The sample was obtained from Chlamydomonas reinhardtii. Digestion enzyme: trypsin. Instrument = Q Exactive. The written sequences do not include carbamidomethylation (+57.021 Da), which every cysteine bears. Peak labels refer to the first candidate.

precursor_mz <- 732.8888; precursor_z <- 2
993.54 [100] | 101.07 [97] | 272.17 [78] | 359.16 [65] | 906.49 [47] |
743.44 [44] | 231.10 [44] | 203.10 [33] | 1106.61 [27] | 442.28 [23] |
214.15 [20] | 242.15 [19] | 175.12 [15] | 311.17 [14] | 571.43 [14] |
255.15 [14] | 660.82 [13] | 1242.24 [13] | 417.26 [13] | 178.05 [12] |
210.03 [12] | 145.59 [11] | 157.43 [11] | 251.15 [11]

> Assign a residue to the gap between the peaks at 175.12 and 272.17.
The gap comes to 97.05. The residue that fits is proline (P), residue mass 97.05.

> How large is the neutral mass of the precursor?
Neutral mass = 2 × (m/z − 1.00728) = 1463.763 Da.

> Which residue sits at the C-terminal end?
R = arginine.

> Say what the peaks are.
101.07 Q immonium | 175.12 y1 | 203.10 a2 | 214.15 QL-CO internal | 231.10 b2 | 242.15 QL internal | 255.15 y2-NH3 | 272.17 y2 | 359.16 b3 | 442.28 y4 | 743.44 y7 | 993.54 y9 | 1106.61 y10

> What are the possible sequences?
TEQLSYSLTGIPR (99%)

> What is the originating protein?
Small ribosomal subunit protein mS23 (CHLRE_12g530500v5, A8IW03), residues 43 to 55.

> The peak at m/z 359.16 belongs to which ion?
Ion: b3. m/z: 359.16. Corresponds to the first 3 residues (TEQ), charge 1+.